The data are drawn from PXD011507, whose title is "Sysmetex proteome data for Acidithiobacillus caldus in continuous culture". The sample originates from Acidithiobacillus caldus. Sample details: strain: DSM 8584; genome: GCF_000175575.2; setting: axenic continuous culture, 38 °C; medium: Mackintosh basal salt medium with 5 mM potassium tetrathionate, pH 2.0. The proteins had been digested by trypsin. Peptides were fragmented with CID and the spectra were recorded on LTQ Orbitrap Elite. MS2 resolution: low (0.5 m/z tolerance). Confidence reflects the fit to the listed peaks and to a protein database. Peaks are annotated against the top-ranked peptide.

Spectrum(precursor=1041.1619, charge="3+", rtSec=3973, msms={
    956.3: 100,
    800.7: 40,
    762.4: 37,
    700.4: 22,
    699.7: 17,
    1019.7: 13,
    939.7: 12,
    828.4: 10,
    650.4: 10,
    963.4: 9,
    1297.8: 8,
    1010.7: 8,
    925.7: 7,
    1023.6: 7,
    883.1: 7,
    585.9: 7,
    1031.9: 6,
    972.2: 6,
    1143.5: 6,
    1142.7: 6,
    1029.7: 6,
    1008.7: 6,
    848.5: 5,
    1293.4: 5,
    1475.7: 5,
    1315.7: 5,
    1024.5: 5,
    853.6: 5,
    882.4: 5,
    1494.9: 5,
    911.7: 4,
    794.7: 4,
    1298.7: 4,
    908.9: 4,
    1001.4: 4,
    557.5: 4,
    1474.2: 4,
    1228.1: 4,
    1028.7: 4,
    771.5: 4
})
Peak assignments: [(585.9, "y10^2"), (650.4, "y11^2"), (700.4, "y18^3"), (762.4, "y20^3"), (771.5, "y13^2"), (800.7, "y21^3"), (828.4, "y7"), (963.4, "y25^3"), (1142.7, "y20^2"), (1297.8, "b23^2"), (1474.2, "b26^2")]
Peptide matches:
#1 AYLEMDDADSARELLEEVSREGNPQQR	90%
PTMs: none
Chemical formula: C128H205N39O50S
Intensity explained: 36%
Bond coverage: 10 of 26
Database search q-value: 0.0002
Protein's organism: Acidithiobacillus caldus
Measured neutral mass: 3120.464 Da
Order not shown by the fragments: A1-Y2, L3-D6, A8-D9, S10-L14, L15-E16, V18-R20, E21-N23, P24-Q26